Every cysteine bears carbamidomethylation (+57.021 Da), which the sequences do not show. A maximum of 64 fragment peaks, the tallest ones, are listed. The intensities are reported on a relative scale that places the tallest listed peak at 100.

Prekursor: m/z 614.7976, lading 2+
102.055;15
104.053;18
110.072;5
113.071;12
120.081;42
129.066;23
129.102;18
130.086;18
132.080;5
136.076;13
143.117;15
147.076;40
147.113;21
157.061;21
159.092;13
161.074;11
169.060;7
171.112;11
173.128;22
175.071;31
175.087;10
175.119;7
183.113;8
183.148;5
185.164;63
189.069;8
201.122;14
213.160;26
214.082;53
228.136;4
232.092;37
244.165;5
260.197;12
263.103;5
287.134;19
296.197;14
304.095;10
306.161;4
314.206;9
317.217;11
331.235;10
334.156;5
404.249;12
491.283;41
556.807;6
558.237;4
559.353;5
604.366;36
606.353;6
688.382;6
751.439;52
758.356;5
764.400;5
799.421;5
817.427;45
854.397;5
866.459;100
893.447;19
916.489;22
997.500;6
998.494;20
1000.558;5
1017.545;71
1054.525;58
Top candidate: SSGMDFLSSGIK
Match probability: 99%
Also possible: none
Modifications: none
Molecular formula: C52H85N13O19S
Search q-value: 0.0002
Protein's organism: Drosophila melanogaster
Observed mass: 1227.581 Da
Order not fixed by the main ion series: none
Assigned peaks: imm(M) 104.053, imm(F) 120.081, y1-H2O 129.102, y1-NH3 130.086, GI-CO internal 143.117, a2 147.076, y1 147.113, b2-H2O 157.061, GM-CO internal 161.074, GI internal 171.112, LS-CO internal 173.128, b2 175.071, LS-H2O internal 183.113, GM internal 189.069, LS internal 201.122, b3-H2O 214.082, b3 232.092, y2 260.197, DF internal 263.103, GMD internal 304.095, y3 317.217, y4 404.249, y5 491.283, y6 604.366, y7 751.439, y8 866.459, y9 997.500, y10 1054.525
Likely co-fragmented peptide: VLTVEEEVALK (2+), giving b2 213.160, b3 314.206, y3 331.235, y6 688.382, y7 817.427, y9 1017.545

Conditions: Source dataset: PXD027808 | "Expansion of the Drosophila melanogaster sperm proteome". Source species: Drosophila melanogaster. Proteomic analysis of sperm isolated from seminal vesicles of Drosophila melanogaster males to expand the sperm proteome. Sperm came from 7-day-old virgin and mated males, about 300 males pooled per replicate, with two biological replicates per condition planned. Recorded for this sample: strain: w1118; material: sperm from seminal vesicles; time: 7 days old; medium: cornmeal medium. The proteins had been digested by trypsin. Data acquired on Q Exactive.